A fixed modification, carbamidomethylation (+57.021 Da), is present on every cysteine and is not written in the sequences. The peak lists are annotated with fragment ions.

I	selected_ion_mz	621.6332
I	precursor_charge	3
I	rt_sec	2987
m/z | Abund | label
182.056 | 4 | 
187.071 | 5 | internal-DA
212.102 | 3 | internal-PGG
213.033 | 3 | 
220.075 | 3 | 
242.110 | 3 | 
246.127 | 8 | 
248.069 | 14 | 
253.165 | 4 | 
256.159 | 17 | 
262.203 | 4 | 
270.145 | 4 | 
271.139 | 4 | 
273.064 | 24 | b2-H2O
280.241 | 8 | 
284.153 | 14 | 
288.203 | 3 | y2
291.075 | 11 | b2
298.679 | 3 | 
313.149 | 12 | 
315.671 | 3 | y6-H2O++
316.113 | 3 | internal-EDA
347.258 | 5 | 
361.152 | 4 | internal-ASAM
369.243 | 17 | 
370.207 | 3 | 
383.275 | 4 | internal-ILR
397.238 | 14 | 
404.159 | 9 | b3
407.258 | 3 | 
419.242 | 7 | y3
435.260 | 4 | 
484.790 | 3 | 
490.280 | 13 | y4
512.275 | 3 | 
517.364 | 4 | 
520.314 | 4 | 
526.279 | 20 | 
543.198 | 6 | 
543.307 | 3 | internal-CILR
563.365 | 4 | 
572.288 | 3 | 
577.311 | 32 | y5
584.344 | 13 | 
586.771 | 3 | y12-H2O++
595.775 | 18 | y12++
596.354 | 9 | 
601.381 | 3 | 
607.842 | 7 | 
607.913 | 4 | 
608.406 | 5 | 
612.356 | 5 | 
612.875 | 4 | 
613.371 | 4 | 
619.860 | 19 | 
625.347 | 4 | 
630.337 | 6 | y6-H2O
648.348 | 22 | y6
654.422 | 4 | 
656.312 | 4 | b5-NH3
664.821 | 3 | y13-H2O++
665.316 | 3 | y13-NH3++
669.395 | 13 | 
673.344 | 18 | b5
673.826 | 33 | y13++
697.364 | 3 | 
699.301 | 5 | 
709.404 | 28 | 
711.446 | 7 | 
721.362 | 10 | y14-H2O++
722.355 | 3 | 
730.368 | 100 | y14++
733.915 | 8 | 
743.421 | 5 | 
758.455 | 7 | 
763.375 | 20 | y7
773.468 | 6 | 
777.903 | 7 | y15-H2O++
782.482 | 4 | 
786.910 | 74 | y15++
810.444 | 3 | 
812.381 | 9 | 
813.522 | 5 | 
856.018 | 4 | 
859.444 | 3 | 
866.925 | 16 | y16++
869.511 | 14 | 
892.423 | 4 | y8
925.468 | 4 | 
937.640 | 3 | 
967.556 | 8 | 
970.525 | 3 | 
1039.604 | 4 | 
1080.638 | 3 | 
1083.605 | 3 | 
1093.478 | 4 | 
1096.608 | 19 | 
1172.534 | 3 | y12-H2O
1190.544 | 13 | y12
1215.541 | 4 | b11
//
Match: [+43.0058]-SCILRPGGSEDASAMLR
Estimated probability: 99%
Molecular formula: C74H127N25O27S2; Precursor error: +0.2 ppm; From protein: Thimet oligopeptidase (THOP1, P52888); Protein's organism: Homo sapiens; Observed mass: 1861.878 Da

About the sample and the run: The sample originates from Homo sapiens. The sample: strain: BT-474; material: cultured breast cancer cells; extract: full proteome, hydrophilic strong anion exchange fractionation; fraction: 4. Digestion of the proteins employed trypsin. MS2 fragmentation method: HCD.